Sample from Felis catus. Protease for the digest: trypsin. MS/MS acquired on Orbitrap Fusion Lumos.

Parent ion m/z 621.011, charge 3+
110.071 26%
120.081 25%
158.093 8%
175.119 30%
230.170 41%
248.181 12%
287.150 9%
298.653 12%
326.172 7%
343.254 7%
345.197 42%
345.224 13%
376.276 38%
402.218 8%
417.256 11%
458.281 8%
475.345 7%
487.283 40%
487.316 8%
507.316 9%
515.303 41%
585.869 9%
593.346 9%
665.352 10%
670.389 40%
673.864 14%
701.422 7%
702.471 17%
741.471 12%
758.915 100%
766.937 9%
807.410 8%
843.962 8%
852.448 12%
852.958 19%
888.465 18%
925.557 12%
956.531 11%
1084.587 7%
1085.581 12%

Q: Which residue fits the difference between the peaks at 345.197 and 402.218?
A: It works out to 57.021, which fits glycine (G) (residue mass 57.021).

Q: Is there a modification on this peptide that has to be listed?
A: Modified: yes (a TMT 6/10/11-plex tag on the N-terminus and deamidation on N1).

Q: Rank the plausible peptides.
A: [+229.1629]-N[+0.9840]GIPFEFRPVELGR (99%)

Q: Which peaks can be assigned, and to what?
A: 120.081 immonium F; 158.093 y1-NH3; 175.119 y1; 230.170 whole tag; 326.172 int. PVE; 345.197 b1; 345.224 y3; 402.218 b2; 487.283 y8++; 515.303 b3; 665.352 y11-NH3++; 670.389 y6; 673.864 y11++; 843.962 b13++; 888.465 b6; 956.531 y8-NH3; 1084.587 y9-H2O; 1085.581 y9-NH3